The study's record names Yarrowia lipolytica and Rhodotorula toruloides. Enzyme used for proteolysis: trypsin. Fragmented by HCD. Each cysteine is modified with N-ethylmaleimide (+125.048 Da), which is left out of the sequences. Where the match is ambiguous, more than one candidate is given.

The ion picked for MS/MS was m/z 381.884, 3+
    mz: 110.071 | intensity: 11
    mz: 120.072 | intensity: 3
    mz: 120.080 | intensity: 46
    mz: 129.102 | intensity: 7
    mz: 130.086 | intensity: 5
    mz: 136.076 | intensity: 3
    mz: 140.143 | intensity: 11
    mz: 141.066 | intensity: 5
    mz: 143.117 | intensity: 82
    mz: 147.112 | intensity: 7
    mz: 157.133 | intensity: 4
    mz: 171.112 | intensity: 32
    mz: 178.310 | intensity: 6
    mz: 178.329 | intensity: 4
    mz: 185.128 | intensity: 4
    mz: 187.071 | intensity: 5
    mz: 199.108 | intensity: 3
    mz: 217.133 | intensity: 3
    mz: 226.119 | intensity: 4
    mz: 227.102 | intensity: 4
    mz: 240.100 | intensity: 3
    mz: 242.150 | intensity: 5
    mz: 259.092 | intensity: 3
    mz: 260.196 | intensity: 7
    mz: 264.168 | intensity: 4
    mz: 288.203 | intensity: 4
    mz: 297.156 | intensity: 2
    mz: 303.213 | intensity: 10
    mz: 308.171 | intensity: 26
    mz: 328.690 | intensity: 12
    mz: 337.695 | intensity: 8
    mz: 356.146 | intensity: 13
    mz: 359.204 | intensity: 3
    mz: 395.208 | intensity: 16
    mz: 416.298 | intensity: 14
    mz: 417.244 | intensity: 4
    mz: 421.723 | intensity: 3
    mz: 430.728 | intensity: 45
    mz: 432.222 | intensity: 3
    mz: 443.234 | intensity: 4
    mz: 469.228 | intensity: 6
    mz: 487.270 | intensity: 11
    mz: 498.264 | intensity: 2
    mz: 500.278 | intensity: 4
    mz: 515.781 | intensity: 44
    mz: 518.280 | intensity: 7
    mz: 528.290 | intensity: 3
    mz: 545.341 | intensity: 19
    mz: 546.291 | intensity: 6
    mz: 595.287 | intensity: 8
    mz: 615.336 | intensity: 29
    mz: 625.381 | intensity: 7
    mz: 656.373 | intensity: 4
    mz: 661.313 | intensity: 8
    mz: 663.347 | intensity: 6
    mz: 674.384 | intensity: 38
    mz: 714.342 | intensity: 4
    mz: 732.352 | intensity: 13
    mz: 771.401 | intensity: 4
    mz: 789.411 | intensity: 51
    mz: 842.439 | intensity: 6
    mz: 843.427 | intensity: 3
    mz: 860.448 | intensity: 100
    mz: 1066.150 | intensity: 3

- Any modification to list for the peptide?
  No, nothing to report.

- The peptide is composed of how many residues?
  10 residues in total.

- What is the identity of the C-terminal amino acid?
  That is lysine (K).

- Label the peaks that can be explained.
  129.102 [y1-H2O+], 130.086 [y1-NH3+], 143.117 [a2+], 147.112 [y1+], 157.133 [internal-IA-CO], 171.112 [b2+], 185.128 [internal-IA], 187.071 [internal-AD], 242.150 [internal-GIA], 259.092 [internal-EE], 264.168 [y4-H2O++], 303.213 [y2+], 328.690 [y5-H2O++], 337.695 [y5++], 395.208 [y6++], 416.298 [y3+], 421.723 [y7-H2O++], 430.728 [y7++], 487.270 [y8++], 515.781 [y9++], 545.341 [y4+], 656.373 [y5-H2O+], 674.384 [y5+], 771.401 [y6-H2O+], 789.411 [y6+], 842.439 [y7-H2O+], 843.427 [y7-NH3+], 860.448 [y7+]

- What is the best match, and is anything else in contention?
  LGIADEEIRK [99%]

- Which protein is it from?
  Uncharacterized protein (FGENESH: predicted gene_1.79, A0A0K3C5V5, Rhodotorula toruloides), residues 80 to 89; it is shared, with other genes numbering 1.